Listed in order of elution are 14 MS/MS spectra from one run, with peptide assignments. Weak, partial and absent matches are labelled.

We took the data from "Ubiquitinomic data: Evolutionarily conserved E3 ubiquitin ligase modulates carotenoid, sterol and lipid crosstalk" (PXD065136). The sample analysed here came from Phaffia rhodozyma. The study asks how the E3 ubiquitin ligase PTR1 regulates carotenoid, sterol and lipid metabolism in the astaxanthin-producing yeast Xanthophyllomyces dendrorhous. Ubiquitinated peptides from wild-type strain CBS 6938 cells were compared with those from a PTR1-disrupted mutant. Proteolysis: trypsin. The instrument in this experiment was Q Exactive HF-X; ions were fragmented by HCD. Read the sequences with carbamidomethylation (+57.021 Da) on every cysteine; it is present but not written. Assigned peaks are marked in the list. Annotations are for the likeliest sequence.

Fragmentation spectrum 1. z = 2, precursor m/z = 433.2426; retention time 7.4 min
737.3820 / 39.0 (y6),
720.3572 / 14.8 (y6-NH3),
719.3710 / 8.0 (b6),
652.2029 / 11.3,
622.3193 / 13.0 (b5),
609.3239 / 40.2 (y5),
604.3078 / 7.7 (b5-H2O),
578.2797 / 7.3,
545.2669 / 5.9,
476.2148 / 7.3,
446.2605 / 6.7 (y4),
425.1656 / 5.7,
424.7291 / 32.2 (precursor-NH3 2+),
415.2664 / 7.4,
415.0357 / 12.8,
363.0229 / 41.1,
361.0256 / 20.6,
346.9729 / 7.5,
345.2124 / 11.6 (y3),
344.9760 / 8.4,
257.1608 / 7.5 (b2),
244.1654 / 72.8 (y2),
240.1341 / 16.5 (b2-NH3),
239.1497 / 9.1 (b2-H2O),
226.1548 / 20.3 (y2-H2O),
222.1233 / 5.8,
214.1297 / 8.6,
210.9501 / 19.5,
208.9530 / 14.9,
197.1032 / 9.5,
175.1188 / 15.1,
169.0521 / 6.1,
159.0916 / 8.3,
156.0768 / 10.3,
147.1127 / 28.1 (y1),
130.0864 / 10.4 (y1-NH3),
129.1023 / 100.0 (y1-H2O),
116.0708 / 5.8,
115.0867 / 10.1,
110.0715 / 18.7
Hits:
1) KQYTTPK, 99%

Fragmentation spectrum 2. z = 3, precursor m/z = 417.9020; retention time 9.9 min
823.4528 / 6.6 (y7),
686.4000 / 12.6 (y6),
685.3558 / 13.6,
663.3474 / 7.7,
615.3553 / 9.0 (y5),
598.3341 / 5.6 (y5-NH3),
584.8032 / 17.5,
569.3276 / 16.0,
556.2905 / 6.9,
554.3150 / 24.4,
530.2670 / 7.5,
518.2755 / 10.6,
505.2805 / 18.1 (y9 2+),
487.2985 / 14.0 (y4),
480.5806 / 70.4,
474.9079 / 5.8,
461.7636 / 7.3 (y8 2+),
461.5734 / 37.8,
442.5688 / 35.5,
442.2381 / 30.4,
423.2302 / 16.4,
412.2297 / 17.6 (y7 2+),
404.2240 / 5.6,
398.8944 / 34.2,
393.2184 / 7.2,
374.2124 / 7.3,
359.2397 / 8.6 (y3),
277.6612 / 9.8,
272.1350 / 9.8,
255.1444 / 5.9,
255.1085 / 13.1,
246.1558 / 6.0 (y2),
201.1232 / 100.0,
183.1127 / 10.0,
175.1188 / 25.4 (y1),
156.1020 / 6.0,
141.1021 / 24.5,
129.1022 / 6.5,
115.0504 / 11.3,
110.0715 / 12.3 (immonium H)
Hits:
1) K[GG]SVHAQQLAR, 99%

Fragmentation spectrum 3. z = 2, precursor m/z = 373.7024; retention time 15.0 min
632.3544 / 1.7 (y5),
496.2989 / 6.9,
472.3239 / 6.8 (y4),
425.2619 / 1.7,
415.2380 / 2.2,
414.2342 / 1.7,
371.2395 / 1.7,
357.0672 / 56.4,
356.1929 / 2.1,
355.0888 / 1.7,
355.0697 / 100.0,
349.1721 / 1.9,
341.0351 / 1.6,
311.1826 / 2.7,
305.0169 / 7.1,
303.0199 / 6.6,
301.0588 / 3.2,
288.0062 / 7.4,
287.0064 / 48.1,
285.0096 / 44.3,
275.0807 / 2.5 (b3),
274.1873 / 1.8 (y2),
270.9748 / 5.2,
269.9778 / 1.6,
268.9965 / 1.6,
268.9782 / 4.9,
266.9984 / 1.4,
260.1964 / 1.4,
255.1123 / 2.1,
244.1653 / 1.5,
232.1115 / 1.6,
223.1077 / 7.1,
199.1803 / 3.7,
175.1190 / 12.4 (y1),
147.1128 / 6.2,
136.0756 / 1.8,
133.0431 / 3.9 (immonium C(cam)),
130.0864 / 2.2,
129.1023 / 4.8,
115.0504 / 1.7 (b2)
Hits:
1) GGCVVVR, 90%

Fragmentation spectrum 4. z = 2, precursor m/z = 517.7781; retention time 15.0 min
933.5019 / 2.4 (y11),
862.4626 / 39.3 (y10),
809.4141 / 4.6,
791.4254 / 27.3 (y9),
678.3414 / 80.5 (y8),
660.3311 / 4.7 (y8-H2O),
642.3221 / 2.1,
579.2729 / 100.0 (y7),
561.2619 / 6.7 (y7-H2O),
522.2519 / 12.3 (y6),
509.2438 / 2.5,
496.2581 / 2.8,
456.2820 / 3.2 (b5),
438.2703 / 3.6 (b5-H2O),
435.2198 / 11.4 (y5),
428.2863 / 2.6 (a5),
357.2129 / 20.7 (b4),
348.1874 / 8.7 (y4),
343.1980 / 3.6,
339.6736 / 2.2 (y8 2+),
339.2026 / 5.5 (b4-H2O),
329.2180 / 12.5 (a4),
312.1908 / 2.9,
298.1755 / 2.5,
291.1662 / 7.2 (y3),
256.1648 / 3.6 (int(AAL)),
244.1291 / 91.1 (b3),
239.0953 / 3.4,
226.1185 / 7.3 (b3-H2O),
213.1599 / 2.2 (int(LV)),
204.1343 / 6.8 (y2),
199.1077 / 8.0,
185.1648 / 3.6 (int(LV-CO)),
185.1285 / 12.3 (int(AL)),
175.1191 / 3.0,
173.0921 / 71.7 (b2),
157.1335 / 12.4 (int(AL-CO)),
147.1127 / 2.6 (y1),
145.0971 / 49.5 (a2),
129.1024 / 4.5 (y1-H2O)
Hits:
1) TAALVGSSGSGK, 99%

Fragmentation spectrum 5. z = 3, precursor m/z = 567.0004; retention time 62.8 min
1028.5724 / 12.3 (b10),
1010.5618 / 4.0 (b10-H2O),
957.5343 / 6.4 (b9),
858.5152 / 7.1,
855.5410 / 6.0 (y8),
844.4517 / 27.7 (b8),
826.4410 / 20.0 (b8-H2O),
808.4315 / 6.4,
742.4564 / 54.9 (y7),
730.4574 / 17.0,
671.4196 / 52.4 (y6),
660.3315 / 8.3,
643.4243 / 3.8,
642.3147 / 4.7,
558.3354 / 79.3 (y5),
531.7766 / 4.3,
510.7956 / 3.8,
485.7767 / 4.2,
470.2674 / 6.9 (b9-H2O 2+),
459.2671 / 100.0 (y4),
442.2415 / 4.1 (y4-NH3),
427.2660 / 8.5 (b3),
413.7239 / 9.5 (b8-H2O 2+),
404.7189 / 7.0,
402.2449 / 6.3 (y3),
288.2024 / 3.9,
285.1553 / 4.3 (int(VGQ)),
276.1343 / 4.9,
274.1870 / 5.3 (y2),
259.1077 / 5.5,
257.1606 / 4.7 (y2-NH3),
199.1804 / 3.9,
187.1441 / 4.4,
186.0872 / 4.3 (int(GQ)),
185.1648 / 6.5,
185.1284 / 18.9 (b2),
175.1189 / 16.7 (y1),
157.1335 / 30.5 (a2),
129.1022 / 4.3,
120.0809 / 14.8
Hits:
1) AIK[GG]TGGTTIALVGQVR, 99%

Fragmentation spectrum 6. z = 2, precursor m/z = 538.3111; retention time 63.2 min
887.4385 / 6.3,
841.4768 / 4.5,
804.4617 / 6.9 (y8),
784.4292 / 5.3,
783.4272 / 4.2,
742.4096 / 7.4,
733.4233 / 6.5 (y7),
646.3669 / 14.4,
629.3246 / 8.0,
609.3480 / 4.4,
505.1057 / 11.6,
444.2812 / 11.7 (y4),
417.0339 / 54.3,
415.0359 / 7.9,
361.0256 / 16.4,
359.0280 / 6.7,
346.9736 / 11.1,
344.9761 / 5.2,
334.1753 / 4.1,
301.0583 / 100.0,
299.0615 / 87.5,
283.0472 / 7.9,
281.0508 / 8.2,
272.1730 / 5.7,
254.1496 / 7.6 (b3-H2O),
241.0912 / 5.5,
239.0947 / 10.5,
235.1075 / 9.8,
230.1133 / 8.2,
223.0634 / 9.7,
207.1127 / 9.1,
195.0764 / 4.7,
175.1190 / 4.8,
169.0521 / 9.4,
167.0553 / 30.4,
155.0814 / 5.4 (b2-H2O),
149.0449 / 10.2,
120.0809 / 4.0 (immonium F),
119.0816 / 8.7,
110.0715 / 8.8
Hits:
1) ATVAAFAPLSK, 90%

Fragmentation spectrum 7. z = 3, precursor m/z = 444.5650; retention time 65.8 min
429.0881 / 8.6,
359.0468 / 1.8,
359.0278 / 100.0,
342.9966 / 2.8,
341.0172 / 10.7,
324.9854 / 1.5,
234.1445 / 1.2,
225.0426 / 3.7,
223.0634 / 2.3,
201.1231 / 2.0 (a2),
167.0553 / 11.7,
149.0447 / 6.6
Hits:
1) DIVDTLEEK[GG]R, 60%

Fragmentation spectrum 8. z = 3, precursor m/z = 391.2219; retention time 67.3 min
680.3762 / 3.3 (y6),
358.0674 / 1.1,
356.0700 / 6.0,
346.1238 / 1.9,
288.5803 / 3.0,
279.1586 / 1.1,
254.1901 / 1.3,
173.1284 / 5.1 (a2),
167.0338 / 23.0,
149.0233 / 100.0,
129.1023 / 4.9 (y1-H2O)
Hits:
1) SLYKPAAFFK, 60%

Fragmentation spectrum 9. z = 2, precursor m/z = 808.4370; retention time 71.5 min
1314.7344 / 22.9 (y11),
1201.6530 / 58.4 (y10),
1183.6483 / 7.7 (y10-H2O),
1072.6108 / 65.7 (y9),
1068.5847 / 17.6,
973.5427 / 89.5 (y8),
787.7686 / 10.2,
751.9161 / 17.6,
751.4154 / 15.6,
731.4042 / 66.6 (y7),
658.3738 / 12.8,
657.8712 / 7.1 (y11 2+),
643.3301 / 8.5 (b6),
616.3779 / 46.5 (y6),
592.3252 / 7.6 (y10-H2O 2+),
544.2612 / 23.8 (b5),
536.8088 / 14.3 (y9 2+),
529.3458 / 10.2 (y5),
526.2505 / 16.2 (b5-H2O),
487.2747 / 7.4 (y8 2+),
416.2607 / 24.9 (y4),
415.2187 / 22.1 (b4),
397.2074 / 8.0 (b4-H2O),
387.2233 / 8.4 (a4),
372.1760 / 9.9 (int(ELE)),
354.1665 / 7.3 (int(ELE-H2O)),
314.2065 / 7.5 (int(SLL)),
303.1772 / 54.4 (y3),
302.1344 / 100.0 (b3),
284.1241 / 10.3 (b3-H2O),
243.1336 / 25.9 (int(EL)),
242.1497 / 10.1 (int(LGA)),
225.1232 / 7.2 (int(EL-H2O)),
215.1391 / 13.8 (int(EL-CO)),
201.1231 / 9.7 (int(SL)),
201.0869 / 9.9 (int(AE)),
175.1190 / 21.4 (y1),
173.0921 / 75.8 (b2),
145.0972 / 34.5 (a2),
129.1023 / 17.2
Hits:
1) TAELEVK[GG]DSLLGAR, 99%

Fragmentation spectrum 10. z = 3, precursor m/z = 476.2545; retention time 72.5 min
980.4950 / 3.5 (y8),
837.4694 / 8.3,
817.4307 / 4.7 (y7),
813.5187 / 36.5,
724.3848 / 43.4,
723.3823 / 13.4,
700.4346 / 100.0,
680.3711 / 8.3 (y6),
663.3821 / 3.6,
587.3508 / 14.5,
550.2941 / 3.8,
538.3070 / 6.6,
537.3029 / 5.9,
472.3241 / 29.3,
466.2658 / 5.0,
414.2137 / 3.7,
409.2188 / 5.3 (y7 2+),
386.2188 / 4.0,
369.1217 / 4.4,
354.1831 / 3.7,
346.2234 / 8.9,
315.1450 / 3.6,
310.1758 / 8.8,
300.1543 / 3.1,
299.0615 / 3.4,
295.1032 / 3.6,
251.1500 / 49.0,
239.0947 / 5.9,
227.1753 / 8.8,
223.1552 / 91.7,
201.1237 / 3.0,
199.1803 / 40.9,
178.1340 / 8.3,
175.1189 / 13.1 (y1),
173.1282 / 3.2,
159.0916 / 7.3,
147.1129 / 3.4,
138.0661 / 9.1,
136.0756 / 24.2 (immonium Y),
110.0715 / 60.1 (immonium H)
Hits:
1) YGLIYHSTFIGR, 90%
Further peaks fit a co-eluting peptide: HILDALLR/2 at m/z 475.79, with b2 251.1500, y4 472.3241, b5 550.2941, y5 587.3508, b6 663.3821, y6 700.4346, y7 813.5187

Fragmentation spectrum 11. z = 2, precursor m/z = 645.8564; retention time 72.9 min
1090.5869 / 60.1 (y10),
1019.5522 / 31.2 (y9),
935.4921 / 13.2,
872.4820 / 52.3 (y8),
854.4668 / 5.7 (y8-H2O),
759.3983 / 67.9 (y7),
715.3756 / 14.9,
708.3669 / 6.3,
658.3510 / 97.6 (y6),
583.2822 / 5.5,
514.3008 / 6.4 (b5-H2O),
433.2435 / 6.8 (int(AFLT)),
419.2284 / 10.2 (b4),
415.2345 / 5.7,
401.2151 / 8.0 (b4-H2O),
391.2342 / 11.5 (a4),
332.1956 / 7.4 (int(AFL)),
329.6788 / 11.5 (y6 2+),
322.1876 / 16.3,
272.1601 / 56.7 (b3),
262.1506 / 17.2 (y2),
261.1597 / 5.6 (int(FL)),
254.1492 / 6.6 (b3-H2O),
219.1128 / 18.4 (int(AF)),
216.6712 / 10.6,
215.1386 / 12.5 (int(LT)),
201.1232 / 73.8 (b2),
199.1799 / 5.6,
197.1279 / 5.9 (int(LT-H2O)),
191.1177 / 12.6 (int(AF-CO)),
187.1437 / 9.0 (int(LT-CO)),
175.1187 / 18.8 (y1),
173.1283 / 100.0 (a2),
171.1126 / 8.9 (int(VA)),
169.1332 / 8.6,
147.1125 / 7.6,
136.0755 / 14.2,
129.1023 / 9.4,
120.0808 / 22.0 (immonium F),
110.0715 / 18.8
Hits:
1) TVAFLTPAVESR, 99%

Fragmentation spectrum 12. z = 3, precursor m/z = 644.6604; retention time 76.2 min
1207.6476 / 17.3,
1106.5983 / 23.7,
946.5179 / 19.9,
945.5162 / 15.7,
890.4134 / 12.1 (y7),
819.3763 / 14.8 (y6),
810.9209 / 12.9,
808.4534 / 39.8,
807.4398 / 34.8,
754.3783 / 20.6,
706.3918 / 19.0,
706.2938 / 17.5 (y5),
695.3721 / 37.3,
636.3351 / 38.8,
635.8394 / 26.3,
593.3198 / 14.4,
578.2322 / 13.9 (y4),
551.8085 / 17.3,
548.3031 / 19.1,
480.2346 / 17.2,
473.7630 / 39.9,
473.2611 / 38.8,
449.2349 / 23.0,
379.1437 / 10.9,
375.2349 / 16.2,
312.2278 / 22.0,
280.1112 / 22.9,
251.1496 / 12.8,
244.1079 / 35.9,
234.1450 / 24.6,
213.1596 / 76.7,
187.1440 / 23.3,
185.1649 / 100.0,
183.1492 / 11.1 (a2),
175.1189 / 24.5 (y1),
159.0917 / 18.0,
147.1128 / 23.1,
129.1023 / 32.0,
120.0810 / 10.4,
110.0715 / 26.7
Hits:
1) IPPYSLEK[GG]ALQNCER, 90%
Further peaks fit a co-eluting peptide: WGVHLFVGGTSK/2 at m/z 644.35, with y1 147.1128, y2 234.1450, b2 244.1079, y5 449.2349, b4 480.2346, y6 548.3031, b5 593.3198, y7 695.3721, y8 808.4534, y9 945.5162

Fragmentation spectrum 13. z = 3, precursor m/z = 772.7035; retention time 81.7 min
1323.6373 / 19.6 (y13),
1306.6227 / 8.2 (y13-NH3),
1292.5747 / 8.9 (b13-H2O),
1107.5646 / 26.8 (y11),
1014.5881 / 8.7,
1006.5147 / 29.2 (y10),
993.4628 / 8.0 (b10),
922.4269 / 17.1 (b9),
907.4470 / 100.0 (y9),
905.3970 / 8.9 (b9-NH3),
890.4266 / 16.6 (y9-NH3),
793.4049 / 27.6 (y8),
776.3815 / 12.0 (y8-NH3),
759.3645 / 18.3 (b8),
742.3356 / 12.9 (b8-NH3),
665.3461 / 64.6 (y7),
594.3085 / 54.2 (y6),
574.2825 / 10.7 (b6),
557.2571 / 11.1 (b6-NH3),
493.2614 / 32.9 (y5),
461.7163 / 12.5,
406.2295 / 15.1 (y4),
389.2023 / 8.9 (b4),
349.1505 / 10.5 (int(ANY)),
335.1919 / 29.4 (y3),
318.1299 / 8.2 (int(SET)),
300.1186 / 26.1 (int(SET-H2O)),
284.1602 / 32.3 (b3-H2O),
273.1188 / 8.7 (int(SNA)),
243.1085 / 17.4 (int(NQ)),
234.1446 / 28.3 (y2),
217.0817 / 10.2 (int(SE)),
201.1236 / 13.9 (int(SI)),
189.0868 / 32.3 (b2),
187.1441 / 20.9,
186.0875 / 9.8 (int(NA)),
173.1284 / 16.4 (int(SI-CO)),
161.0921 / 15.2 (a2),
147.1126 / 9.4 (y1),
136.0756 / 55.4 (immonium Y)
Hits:
1) TSISNAANYASETVNQATSATSK, 99%

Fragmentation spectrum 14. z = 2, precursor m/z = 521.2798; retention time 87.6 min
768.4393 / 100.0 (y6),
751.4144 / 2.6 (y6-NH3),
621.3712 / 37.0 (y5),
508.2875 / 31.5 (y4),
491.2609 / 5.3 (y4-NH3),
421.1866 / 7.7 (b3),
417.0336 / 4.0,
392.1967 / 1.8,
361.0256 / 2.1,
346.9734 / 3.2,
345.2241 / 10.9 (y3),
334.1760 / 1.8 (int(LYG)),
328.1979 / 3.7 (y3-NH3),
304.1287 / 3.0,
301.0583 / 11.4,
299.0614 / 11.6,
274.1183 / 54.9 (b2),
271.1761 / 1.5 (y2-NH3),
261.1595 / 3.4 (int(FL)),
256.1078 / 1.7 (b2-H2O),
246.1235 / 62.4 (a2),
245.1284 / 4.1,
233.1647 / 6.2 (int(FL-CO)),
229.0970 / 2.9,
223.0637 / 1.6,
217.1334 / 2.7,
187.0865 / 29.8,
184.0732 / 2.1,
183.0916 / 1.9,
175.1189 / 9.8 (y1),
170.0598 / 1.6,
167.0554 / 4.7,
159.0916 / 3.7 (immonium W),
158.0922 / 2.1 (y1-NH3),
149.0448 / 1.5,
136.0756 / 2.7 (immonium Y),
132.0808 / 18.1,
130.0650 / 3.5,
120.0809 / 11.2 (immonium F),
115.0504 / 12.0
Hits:
1) SWFLYGLR, 99%